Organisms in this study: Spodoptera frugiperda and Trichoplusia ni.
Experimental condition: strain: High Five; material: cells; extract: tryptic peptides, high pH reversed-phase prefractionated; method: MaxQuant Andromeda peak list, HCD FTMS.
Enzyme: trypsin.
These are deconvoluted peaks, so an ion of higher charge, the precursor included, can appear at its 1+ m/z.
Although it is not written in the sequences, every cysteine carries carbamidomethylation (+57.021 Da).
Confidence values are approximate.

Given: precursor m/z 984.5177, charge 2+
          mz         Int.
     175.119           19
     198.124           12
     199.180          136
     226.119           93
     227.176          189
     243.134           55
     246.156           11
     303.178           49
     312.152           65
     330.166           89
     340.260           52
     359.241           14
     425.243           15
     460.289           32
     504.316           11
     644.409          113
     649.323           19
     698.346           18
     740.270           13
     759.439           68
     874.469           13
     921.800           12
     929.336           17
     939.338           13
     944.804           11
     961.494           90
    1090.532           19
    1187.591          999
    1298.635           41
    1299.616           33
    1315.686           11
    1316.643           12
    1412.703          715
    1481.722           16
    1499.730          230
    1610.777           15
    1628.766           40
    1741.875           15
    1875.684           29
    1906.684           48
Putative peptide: LILESPQPESDDALTLAR, probability 99%
PTMs: none | Chemical formula: C85H142N22O31 | Mass error: -0.1 ppm | Bond coverage: 14 of 17 | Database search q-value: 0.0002 | From protein: GAS2-like protein pickled eggs (LOC113494588, A0A7E5VKK4) | Neutral mass: 1967.021 Da
Ion assignments: 175.12 = y1 | 198.12 = int PQ-CO | 199.18 = a2 | 226.12 = int PQ | 227.18 = b2 | 243.13 = int LE | 246.16 = y2 | 330.17 = int LES | 340.26 = b3 | 359.24 = y3 | 460.29 = y4 | 644.41 = y6 | 649.32 = y12-H2O^2 | 698.35 = y13-NH3^2 | 759.44 = y7 | 874.47 = y8 | 961.49 = y9 | 1090.53 = y10 | 1187.59 = y11 | 1298.64 = y12-NH3 | 1412.70 = y13 | 1481.72 = y14-H2O | 1499.73 = y14 | 1610.78 = y15-H2O | 1628.77 = y15 | 1741.88 = y16